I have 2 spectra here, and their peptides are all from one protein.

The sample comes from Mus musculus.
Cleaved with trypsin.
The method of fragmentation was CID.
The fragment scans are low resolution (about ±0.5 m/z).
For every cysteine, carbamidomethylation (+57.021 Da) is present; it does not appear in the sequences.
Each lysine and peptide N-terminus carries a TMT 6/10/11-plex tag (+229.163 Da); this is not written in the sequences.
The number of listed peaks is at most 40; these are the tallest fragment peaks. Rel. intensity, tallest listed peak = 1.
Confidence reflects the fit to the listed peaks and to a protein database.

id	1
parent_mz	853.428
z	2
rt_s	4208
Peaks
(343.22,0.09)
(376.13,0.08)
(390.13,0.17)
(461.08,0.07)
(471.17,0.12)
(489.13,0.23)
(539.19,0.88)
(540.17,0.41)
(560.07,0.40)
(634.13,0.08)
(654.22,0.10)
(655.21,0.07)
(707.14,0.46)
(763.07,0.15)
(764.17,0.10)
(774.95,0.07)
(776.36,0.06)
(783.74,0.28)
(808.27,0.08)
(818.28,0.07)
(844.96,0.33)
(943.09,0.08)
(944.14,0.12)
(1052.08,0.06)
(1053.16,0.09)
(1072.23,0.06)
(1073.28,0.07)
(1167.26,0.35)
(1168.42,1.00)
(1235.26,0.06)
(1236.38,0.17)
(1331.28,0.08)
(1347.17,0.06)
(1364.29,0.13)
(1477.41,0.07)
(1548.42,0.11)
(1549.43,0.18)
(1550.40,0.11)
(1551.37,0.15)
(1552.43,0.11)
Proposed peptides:
#1 LQYECEDYK - confident
Peaks accounted for:
| m/z | ion |
|---|---|
| 343.22 | b1 |
| 376.13 | y1 |
| 471.17 | b2 |
| 539.19 | y2 |
| 540.17 | y2+i |
| 634.13 | b3 |
| 654.22 | y3 |
| 763.07 | b4 |
| 943.09 | y5 |
| 1072.23 | y6 |
| 1167.26 | b7 |
| 1235.26 | y7 |

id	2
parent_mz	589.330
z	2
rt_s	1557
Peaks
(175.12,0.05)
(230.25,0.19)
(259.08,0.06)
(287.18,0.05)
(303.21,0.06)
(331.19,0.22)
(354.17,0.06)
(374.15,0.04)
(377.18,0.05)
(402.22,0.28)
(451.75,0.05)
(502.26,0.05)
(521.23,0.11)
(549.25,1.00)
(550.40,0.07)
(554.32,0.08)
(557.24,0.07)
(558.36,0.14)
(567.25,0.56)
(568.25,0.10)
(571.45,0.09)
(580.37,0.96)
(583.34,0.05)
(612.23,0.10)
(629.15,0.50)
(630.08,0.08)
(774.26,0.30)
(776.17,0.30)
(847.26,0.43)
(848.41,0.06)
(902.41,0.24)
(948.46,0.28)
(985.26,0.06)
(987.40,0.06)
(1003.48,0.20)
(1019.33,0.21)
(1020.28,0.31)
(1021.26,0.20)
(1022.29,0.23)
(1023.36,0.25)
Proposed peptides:
#1 TAFPQQTR - confident
Peaks accounted for:
| m/z | ion |
|---|---|
| 175.12 | y1 |
| 259.08 | y2-NH3 |
| 303.21 | a1 |
| 331.19 | b1 |
| 374.15 | a2 |
| 402.22 | b2 |
| 521.23 | a3 |
| 549.25 | b3 |
| 550.40 | b3+i |
| 580.37 | p-H2O^2 |
| 612.23 | y5-NH3 |
| 629.15 | y5 |
| 630.08 | y5+i |
| 774.26 | b5 |
| 776.17 | y6 |
| 847.26 | y7 |
| 848.41 | y7+i |
| 902.41 | b6 |
| 985.26 | b7-H2O |
| 1003.48 | b7 |

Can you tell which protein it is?
E3 ubiquitin-protein ligase DZIP3 (Dzip3, Q7TPV2).

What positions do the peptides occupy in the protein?
LQYECEDYK (762-770), TAFPQQTR (1045-1052).

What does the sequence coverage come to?
Of 1204 residues, they cover 17 (1%).